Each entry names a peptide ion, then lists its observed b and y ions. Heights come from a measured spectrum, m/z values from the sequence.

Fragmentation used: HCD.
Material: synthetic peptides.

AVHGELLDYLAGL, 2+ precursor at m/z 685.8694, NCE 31
132.102 240 y1
171.113 30 b2
189.123 390 y2
260.160 210 y3
308.172 50 b3
365.193 20 b4
373.245 30 y4
418.219 90 b8++
494.236 80 b5
499.751 270 b9++
556.293 100 b10++
591.811 40 b11++
607.320 150 b6
720.404 140 b7
835.431 669 b8
998.494 999 b9
1111.578 290 b10
1182.615 100 b11
1239.637 70 b12

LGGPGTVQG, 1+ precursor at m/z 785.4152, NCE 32
204.098 230 y2
228.134 257 b3
303.166 162 y3
483.256 554 b6
558.288 999 y6
582.325 257 b7
615.310 526 y7
710.383 175 b8

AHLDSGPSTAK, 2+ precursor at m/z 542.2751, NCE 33
147.113 80 y1
209.103 999 b2
218.150 70 y2
319.198 40 y3
322.187 200 b3
437.214 60 b4
503.282 60 y5
506.757 360 y10++
524.246 30 b5
560.304 80 y6
581.268 50 b6
647.336 230 y7
762.363 380 y8
765.353 10 b8
866.400 20 b9
875.447 639 y9
937.437 20 b10